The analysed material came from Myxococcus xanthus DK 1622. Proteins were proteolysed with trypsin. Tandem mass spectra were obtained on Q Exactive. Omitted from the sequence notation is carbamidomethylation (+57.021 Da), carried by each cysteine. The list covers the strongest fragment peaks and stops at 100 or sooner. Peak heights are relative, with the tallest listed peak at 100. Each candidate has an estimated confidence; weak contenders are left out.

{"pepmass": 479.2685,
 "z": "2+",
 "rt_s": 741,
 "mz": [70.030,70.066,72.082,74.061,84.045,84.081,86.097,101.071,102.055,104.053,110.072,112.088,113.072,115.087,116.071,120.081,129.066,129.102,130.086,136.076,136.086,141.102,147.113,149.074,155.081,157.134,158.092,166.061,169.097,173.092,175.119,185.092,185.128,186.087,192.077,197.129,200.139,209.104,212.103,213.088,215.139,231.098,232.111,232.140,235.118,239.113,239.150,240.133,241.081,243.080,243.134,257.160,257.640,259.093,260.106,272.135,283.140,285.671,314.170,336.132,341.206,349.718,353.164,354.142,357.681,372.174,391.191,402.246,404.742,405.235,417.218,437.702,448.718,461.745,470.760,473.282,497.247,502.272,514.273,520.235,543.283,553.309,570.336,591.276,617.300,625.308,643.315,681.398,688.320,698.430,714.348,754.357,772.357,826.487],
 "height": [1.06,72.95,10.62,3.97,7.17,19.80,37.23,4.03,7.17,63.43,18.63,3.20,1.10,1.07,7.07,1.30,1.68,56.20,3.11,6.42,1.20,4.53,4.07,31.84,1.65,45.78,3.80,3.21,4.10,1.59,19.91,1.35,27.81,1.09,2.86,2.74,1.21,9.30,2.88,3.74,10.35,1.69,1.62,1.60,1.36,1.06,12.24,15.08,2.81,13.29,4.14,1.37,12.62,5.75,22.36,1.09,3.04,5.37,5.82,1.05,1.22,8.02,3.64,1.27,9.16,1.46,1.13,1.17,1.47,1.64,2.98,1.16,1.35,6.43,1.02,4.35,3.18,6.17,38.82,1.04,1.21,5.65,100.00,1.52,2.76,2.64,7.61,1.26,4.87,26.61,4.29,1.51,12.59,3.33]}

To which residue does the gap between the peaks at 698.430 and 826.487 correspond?
It works out to 128.057, which fits glutamine (Q) (residue mass 128.059).

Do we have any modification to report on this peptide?
Negative.

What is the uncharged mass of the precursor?
The neutral mass is 956.522 Da, from (m/z − 1.00728) × 2.

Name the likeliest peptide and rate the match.
MQKPALNR
Reliability: near certain

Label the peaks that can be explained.
imm P (70.066) | imm Q-NH3 (84.045) | imm K-NH3 (84.081) | imm L/I (86.097) | imm Q (101.071) | imm M (104.053) | imm R-NH3 (112.088) | int. PA-CO (141.102) | int. AL-CO (157.134) | y1-NH3 (158.092) | int. PA (169.097) | y1 (175.119) | int. AL (185.128) | a2 (232.111) | b2-NH3 (243.080) | int. QK (257.160) | b2 (260.106) | y2-NH3 (272.135) | y5 2+ (285.671) | y6-NH3 2+ (341.206) | y6 2+ (349.718) | y3 (402.246) | y7-NH3 2+ (405.235) | prec-NH3 2+ (470.760) | y4 (473.282) | y5-NH3 (553.309) | y5 (570.336) | y6-NH3 (681.398) | y6 (698.430) | y7 (826.487)